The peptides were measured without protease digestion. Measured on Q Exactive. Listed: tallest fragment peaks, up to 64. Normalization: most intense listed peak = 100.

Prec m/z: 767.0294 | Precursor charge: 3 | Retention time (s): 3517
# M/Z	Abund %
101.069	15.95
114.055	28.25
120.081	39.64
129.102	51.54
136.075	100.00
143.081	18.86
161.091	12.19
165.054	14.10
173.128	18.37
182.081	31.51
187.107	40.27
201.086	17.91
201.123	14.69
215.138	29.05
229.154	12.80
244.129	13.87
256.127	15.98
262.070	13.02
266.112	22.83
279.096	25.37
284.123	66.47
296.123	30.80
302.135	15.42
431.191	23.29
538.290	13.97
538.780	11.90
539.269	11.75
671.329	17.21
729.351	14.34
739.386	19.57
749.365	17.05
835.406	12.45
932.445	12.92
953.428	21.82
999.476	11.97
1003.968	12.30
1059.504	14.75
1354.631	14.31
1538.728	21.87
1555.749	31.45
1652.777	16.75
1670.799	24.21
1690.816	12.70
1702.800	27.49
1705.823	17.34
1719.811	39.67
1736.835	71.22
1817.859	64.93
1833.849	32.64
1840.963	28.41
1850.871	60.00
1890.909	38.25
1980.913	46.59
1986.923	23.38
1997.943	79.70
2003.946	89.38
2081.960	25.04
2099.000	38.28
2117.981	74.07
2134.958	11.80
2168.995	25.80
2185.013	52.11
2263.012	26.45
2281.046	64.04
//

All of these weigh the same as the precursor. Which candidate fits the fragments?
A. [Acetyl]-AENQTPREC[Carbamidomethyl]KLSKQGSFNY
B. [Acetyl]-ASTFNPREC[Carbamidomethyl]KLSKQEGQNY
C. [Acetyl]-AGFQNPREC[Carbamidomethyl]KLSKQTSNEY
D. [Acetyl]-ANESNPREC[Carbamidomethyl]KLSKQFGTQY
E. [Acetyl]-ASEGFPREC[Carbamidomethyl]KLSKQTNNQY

B fits best. Matched ions (b and y): 6 for A, 15 for B, 4 for C, 4 for D and 6 for E.

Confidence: secure, 99%
Matched peaks: 101.069 is imm(Q), 114.055 is b1, 120.081 is imm(F), 136.075 is imm(Y), 173.128 is int(LS-CO), 182.081 is y1, 201.086 is b2, 201.123 is int(LS), 279.096 is y2-NH3, 284.123 is b3-H2O, 296.123 is y2, 302.135 is b3, 431.191 is b4-H2O, 671.329 is int(PREC[Carbamidomethyl]K), 729.351 is y18³⁺, 953.428 is y8, 999.476 is y16²⁺, 1059.504 is b18²⁺, 1354.631 is y11, 1719.811 is y14-NH3, 1736.835 is y14, 1833.849 is y15-NH3, 1850.871 is y15, 1980.913 is y16-NH3, 1986.923 is b17-NH3, 1997.943 is y16, 2003.946 is b17, 2081.960 is y17-NH3, 2099.000 is y17, 2117.981 is b18, 2168.995 is y18-NH3